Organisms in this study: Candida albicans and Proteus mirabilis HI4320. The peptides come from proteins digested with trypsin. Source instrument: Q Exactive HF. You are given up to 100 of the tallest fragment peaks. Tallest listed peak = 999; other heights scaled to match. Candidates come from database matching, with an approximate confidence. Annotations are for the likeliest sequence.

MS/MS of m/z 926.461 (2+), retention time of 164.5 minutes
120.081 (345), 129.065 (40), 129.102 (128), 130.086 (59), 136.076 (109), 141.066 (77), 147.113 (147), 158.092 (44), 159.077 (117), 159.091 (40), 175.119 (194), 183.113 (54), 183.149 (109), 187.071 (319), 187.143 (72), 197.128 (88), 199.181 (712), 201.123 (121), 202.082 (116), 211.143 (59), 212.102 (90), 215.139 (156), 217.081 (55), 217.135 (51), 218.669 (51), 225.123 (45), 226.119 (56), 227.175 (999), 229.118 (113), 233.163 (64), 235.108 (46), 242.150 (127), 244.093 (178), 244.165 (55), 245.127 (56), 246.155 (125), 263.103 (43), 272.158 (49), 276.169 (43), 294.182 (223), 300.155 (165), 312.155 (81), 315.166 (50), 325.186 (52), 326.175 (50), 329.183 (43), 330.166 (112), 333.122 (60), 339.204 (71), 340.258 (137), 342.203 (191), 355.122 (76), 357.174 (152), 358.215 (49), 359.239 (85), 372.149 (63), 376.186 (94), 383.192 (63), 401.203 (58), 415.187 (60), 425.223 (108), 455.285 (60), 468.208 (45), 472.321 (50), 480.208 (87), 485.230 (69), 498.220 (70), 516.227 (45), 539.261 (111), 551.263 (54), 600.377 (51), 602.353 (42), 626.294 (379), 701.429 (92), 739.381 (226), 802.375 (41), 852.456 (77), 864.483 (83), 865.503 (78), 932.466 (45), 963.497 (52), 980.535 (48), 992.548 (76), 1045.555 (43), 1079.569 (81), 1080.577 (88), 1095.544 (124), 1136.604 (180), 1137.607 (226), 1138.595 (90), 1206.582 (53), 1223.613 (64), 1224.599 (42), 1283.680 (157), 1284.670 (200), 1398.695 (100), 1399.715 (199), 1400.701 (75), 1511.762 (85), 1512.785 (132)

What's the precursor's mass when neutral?
In daltons, 1850.907, from (m/z − 1.00728) × 2.

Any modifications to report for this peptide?
No modification to report.

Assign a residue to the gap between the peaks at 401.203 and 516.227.
The spacing comes out at 115.024. That corresponds to aspartate (D), residue mass 115.027.

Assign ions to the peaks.
147.113 y1; 294.182 y2; 425.223 y3; 539.261 y4; 626.294 y5; 739.381 y6; 852.456 y7; 980.535 y8; 1095.544 y9; 1223.613 y10; 187.071 b2; 300.155 b3; 401.203 b4; 516.227 b5; 129.102 y1-H2O; 130.086 y1-NH3; 276.169 y2-H2O; 963.497 y8-NH3; 1206.582 y10-NH3; 383.192 b4-H2O; 498.220 b5-H2O; 159.077 a2; 272.158 a3; 312.155 internal-LTD-H2O; 315.166 internal-ISN; 330.166 internal-LTD; 333.122 internal-SNM; 357.174 internal-DLQ; 372.149 internal-QDQ; 120.081 imm. F

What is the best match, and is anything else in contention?
GELTDLQDQIISNMFK (confidence 99%)
Further peaks fit a co-eluting peptide: ILILDFGSQYTQLIAR (2+, m/z 926.02): 175.119 y1; 227.175 b2; 246.155 y2; 340.258 b3; 359.239 y3; 472.321 y4; 701.429 y6; 992.548 y8; 1136.604 y10; 1283.680 y11; 1398.695 y12